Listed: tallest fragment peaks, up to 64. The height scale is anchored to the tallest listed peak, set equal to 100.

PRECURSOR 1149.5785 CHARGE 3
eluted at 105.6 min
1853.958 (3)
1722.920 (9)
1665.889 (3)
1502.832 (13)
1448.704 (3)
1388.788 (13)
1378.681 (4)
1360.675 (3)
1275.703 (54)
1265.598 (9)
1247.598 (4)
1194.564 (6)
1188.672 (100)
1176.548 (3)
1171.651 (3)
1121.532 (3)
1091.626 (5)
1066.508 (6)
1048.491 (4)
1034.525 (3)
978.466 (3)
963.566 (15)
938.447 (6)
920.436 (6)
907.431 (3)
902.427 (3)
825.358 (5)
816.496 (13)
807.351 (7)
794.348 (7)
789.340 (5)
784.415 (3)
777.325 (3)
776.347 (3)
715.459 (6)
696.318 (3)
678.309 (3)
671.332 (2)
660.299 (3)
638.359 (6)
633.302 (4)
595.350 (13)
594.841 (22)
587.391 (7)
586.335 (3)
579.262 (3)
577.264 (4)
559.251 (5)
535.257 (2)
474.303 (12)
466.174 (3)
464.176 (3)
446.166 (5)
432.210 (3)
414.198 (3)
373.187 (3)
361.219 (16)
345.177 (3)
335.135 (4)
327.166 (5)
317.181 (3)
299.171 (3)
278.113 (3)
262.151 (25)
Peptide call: SGSISYTELQQALSQMGYNLSPQFTQLLVSR (confident)
Precursor error: -1.5 ppm; Explained intensity: 84%; Backbone bonds with an ion: 23 of 30; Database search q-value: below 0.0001; Observed mass: 3445.714 Da
Peak assignments: 262.15: y2; 278.11: internal YN; 317.18: a4; 327.17: b4-H2O; 335.14: internal GYN; 345.18: b4; 361.22: y3; 373.19: internal PQF; 414.20: b5-H2O; 432.21: b5; 466.17: internal MGYN; 474.30: y4; 577.26: b6-H2O; 586.34: y10-NH3^2; 587.39: y5; 594.84: y10^2; 638.36: y11^2; 678.31: b7-H2O; 696.32: b7; 807.35: b8-H2O; 816.50: y7; 825.36: b8; 920.44: b9-H2O; 938.45: b9; 963.57: y8; 1048.49: b10-H2O; 1066.51: b10; 1091.63: y9; 1171.65: y10-NH3; 1176.55: b11-H2O; 1188.67: y10; 1194.56: b11; 1247.60: b12-H2O; 1265.60: b12; 1275.70: y11; 1360.68: b13-H2O; 1378.68: b13; 1388.79: y12; 1448.70: b14-NH3; 1502.83: y13; 1665.89: y14; 1722.92: y15; 1853.96: y16

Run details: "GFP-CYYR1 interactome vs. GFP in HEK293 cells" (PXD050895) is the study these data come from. The biological material was derived from Homo sapiens. Experimental condition: strain: HEK293; material: cell lysate; extract: GFP-Trap affinity pull-down. The digestion used trypsin. MS instrument: Q Exactive HF-X | fragmentation: HCD.